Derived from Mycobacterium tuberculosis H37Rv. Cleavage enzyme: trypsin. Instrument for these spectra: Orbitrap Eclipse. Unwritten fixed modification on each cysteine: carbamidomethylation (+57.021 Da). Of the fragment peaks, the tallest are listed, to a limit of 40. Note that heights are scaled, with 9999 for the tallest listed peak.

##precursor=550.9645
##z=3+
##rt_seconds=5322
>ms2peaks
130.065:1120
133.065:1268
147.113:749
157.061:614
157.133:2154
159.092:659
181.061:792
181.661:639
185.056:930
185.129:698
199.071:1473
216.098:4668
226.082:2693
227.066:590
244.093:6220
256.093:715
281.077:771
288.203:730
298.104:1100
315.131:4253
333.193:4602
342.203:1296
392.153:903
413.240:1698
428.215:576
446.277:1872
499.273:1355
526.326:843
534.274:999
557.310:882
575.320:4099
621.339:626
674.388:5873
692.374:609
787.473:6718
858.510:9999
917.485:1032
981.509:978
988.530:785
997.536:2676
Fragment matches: {"a2": 157.133, "b2": 185.129, "y2": 288.203, "y5-H2O": 621.339, "y8": 981.509}
Sequence: AIESGLVDLNVHDLR
Conf.: weak, 60%
Observed mass: 1649.872 Da
Probably co-isolated: NEALVEIWK/2 at m/z 551.30, with y1 147.113, b2 244.093, b3 315.131, y2 333.193, b4 428.215, y3 446.277, y4 575.320, y5 674.388, y6 787.473, y7 858.510